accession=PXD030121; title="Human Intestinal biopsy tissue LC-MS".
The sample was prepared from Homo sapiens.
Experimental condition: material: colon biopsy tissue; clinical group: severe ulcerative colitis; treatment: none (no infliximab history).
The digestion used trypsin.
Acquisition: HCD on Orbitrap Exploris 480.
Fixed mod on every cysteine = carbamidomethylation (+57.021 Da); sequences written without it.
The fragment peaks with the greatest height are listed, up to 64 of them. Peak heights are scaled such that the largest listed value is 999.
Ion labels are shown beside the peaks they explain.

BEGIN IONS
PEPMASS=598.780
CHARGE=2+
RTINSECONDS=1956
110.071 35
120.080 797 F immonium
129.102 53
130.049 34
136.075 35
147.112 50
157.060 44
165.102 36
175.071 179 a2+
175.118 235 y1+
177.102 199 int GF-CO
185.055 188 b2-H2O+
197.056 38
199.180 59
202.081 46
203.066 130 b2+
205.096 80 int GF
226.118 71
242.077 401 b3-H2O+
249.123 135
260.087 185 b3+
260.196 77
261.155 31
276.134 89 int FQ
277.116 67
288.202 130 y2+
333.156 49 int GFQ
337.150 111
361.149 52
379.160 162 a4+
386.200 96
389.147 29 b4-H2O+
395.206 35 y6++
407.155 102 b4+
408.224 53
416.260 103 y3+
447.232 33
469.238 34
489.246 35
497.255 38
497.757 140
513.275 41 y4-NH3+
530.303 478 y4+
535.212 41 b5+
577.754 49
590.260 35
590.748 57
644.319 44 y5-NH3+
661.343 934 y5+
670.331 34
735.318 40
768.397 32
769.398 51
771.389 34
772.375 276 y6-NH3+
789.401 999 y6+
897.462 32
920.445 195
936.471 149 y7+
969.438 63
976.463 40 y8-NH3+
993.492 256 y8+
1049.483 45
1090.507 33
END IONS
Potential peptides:
  DSGFQMNQLR at M+1: 90%
  FEGSESLWNK: 5%
The evidence is split between these peptides.
Explained intensity: 75%; Backbone bonds with an ion: 8 of 9